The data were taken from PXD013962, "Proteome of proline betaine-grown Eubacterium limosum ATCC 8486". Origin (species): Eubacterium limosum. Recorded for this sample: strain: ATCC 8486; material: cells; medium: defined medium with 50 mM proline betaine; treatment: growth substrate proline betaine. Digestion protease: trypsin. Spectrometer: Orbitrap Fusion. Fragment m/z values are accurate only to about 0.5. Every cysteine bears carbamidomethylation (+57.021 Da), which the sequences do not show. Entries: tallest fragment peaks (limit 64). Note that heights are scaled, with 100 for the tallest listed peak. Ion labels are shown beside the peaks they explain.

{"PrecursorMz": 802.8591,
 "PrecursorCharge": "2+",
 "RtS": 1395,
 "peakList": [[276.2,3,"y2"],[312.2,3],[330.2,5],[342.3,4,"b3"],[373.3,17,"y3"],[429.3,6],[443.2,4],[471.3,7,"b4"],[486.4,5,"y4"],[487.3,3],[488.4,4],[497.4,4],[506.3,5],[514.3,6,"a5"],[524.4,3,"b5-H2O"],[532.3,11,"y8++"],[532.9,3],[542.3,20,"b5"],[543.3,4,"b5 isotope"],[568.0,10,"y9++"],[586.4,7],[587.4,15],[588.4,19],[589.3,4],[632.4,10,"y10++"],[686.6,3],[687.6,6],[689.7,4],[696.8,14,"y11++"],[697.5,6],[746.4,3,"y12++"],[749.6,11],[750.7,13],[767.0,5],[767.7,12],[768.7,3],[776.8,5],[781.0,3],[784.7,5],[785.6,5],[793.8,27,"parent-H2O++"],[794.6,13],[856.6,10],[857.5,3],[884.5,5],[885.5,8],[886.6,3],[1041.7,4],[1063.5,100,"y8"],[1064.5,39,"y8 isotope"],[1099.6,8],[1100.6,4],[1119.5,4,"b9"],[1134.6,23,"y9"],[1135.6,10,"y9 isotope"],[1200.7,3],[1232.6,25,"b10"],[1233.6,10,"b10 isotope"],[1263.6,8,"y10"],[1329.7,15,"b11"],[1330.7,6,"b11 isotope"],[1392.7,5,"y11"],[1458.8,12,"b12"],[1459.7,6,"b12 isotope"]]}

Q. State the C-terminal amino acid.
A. K, lysine.

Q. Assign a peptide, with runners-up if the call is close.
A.
1. IVEEAPCCCLPEK | 0.99